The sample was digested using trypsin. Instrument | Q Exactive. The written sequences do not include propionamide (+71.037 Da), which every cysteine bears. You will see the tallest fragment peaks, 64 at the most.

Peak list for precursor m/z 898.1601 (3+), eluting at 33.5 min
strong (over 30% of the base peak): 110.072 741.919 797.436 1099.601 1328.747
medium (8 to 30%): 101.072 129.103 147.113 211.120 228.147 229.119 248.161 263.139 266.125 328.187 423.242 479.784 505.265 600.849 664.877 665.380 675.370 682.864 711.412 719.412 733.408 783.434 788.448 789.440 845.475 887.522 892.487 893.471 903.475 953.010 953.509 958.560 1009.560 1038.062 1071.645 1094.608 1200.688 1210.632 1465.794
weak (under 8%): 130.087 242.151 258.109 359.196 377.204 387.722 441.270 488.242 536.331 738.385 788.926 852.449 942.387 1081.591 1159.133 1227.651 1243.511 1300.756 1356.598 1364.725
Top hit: ARPHQLAAIIEQHQPDVIGLQETK
Certainty: 99%
Close rivals: -
Theoretical neutral mass: 2691.4456 Da; Precursor error: +4.8 ppm; Share of listed intensity explained: 84%; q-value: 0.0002; Neutral mass: 2691.458 Da; Order not shown by the fragments: A1-R2, P3-A7, P15-D16
Assignments:
y10 1099.601
b14^2+ 797.436
immonium H 110.072
b12 1328.747
b8^2+ 423.242
b13^2+ 733.408
b11 1200.688
y6 675.370
y2 248.161
b9^2+ 479.784
precursor-NH3^3+ 892.487
b9 958.560
int(HQ) 266.125
b16^2+ 903.475
int(DVI) 328.187
b17^2+ isotope 953.509
y11-NH3 1210.632
y1-H2O 129.103
y7 788.448
b19^2+ 1038.062
y1 147.113
b11^2+ 600.849
b17^2+ 953.010
b10 1071.645
b2-NH3 211.120
immonium Q 101.072
y4 505.265
y8 887.522
b8 845.475
b20^2+ 1094.608
b2 228.147
b18^2+ 1009.560
b12^2+ isotope 665.380
b12^2+ 664.877
b13 1465.794
y12^2+ 682.864
int(QL) 242.151
b10^2+ 536.331
y11 1227.651
y12 1364.725
y3-H2O 359.196
int(EQ) 258.109
y10-H2O 1081.591
b14-NH3^2+ 788.926
y1-NH3 130.087
b7^2+ 387.722
a12 1300.756
y3 377.204
y13-NH3^2+ 738.385
y4-NH3 488.242